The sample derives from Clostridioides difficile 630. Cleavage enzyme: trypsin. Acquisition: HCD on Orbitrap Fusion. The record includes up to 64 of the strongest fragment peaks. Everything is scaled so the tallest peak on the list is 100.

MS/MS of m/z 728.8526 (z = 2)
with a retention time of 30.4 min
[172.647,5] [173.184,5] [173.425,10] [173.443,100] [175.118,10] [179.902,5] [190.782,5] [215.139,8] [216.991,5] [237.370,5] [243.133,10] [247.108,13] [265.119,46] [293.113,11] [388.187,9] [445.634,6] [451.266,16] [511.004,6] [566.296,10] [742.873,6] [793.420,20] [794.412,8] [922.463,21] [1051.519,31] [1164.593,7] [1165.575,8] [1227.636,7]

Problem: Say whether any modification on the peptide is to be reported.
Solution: Nope.

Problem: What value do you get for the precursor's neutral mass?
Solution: The expression (m/z − 1.00728) × 2 evaluates to 1455.691 Da.

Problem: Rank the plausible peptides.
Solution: EYLEENLDYLR (firm)

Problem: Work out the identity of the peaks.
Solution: 265.119 [a2]; 1051.519 [y8]; 922.463 [y7]; 793.420 [y6]; 451.266 [y3]; 293.113 [b2]; 566.296 [y4]; 175.118 [y1]; 243.133 [internal-LE]; 388.187 [b3-H2O]; 215.139 [internal-LE-CO]; 1164.593 [y9]

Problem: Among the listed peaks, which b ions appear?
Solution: b2.

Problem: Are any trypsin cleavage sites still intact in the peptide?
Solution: No missed sites.

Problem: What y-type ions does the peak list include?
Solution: y1, y3, y4, y6, y7, y8 and y9.